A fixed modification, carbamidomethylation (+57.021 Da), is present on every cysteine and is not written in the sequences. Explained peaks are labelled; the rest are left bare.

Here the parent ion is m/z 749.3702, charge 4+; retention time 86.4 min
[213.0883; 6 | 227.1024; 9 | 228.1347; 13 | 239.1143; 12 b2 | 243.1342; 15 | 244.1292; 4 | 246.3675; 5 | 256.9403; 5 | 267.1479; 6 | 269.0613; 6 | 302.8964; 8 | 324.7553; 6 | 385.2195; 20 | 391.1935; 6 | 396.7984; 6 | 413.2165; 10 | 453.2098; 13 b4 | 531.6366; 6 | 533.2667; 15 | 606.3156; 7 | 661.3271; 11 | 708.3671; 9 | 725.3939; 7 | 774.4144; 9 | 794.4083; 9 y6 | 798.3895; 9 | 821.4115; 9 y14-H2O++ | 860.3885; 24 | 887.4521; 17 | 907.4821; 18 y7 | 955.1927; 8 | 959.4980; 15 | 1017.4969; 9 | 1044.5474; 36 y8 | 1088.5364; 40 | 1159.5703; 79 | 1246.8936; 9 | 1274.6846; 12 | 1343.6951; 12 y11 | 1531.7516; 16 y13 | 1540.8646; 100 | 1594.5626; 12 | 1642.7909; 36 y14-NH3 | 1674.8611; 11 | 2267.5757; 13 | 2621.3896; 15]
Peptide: THVDPESNQTIIQGMGELHLDVYIER - very likely
Modifications: none | Calculated mass: 2993.4553 Da | Intensity explained: 22% | Bond coverage: 7 of 25 | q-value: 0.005 | Protein: Elongation factor G (fusA, A0A0B7GY56) | Order taken from the database: T1-H2, V3-D4, P5-Q13, G14-M15, G16-L18, D21-R26
Another precursor seems to contribute: LEYTVIGVDVAAENLQAAESR, 3+, precursor 750.06. Ions: b2 243.1342, y3 391.1935, y5 533.2667, b5 606.3156, y6 661.3271, y7 774.4144, y9 1017.4969, y10 1088.5364, y11 1159.5703

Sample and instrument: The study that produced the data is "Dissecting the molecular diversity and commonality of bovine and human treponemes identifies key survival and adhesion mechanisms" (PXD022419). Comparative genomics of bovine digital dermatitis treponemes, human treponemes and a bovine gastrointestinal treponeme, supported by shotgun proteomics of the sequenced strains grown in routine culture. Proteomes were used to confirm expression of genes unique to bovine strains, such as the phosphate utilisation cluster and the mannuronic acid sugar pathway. Experimental condition: organism: Treponema phagedenis; material: cell pellet. Protein digestion was performed with trypsin. Data acquired on Q Exactive.